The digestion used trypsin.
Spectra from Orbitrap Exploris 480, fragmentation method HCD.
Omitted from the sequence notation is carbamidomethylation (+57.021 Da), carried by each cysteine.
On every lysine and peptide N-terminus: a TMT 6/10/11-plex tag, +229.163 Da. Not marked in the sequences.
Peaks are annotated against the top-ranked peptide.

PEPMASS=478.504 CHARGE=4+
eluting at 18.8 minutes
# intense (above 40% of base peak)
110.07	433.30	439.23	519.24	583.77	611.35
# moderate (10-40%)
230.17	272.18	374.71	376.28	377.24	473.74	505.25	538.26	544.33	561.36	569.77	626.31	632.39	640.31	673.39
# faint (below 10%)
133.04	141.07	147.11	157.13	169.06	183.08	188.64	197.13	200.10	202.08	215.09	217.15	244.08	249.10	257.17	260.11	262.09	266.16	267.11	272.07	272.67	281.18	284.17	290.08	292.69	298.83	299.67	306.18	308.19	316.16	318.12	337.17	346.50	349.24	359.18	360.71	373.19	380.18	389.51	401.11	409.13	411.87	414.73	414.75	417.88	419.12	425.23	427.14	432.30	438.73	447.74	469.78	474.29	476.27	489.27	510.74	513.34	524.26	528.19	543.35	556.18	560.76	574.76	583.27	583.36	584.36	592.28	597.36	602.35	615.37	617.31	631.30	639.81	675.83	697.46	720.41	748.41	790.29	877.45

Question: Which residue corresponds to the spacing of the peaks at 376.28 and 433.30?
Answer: The two peaks differ by 57.02; this matches glycine (G), residue mass 57.02.

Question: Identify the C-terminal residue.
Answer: K (lysine).

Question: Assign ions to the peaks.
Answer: 376.28 -> y1 | 188.64 -> y1^2 | 433.30 -> y2 | 217.15 -> y2^2 | 561.36 -> y3 | 281.18 -> y3^2 | 632.39 -> y4 | 377.24 -> b1 | 474.29 -> b2 | 611.35 -> b3 | 306.18 -> b3^2 | 748.41 -> b4 | 374.71 -> b4^2 | 877.45 -> b5 | 439.23 -> b5^2 | 519.24 -> b6^2 | 346.50 -> b6^3 | 583.77 -> b7^2 | 389.51 -> b7^3 | 640.31 -> b8^2 | 675.83 -> b9^2 | 543.35 -> y3-18 | 544.33 -> y3-17 | 272.67 -> y3-17^2 | 615.37 -> y4-17 | 308.19 -> y4-17^2 | 574.76 -> b7-18^2 | 631.30 -> b8-18^2 | 349.24 -> a1 | 583.36 -> a3 | 720.41 -> a4 | 200.10 -> AQ internal | 249.10 -> HE-18 internal | 262.09 -> EC-28 internal | 267.11 -> HE internal | 272.07 -> EC-18 internal | 290.08 -> EC internal | 401.11 -> ECE-18 internal | 409.13 -> HEC-18 internal | 419.12 -> ECE internal | 427.14 -> HEC internal | 556.18 -> HECE internal | 790.29 -> PHHECE internal | 110.07 -> imm(H) | 133.04 -> imm(C(cam)) | 230.17 -> intact tag

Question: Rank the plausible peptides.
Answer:
1. FPHHECEIAQGK	99%